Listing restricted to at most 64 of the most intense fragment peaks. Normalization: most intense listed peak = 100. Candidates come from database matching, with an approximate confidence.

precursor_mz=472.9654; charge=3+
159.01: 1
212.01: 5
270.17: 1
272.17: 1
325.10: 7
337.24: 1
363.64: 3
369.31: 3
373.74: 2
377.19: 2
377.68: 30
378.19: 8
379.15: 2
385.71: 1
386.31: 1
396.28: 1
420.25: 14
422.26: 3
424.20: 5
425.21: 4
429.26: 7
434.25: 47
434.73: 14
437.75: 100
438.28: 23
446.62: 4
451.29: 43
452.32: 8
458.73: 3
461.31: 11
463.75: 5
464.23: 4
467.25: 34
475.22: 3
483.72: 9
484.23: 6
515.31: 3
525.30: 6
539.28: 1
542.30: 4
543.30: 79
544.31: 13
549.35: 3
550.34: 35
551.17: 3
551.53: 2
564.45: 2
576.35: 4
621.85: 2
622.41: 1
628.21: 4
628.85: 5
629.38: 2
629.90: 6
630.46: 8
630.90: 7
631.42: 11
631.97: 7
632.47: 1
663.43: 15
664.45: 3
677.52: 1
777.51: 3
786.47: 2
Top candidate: (tmtpro)-THPNLVK(tmtpro) [99%]
Matched intensity: 66%
Bonds covered: 5 of 6
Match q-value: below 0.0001
Protein match: Transcription termination/antitermination protein NusA (nusA, A0ABY3WIU2)
Residues the ladder does not order: T1-H2
What each peak is: y(1) 451.29 | y(2) 550.34 | y(3) 663.43 | y(4) 777.51 | y(5)^2+ 437.75 | b(2) 543.30 | b(4)^2+ 377.68 | b(5)^2+ 434.25 | b(6)^2+ 483.72 | b(2)-18 525.30 | a(2) 515.31 | p-18^3+ 467.25 | y(1) isotope 452.32 | b(2) isotope 544.31 | y(2) isotope 551.17 | y(3) isotope 664.45

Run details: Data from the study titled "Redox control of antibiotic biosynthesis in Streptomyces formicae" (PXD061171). The biological source of the sample is Streptomyces formicae. Recorded for this sample: material: whole-cell biomass; medium: SFM agar; time: 5 days growth. Digestion enzyme: trypsin. These are CID spectra acquired on Orbitrap Eclipse. Fragments were measured at unit resolution, so match them within 0.5 m/z.